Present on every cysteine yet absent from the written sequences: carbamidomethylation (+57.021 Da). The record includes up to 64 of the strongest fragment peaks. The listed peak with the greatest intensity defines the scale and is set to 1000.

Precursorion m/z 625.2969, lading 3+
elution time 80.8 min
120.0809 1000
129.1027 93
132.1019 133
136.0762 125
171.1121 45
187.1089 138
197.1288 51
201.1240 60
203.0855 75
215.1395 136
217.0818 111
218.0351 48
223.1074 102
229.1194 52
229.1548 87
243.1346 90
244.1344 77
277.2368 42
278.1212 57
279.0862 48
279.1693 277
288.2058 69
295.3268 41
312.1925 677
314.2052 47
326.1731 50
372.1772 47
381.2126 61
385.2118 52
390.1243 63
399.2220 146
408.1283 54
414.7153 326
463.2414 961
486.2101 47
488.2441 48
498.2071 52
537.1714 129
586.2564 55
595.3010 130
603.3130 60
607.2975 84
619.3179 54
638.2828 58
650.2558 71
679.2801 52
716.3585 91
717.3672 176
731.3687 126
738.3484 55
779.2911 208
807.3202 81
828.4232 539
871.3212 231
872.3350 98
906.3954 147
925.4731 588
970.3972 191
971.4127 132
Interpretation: M[Oxidation]MEEIEVAPPQEGEIR
ID confidence: possible
Lower-ranked matches: MM[Oxidation]EEIEVAPPQEGEIR (possible)
Fragment matches for the leading candidate:
279.0862	b2
288.2058	y2
372.1772	internal-EEI
408.1283	b3
414.7153	y7++
463.2414	y8++
537.1714	b4
586.2564	b5-CH4SO
603.3130	y5
638.2828	internal-PPQEGE
650.2558	b5
731.3687	y6
779.2911	b6
828.4232	y7
925.4731	y8

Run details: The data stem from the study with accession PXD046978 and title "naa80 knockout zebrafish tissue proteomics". Biological source: Danio rerio. Recorded for this sample: material: gut; genotype: wild type. Protease for the digest: trypsin. Fragmentation: HCD; instrument: Orbitrap Exploris 480.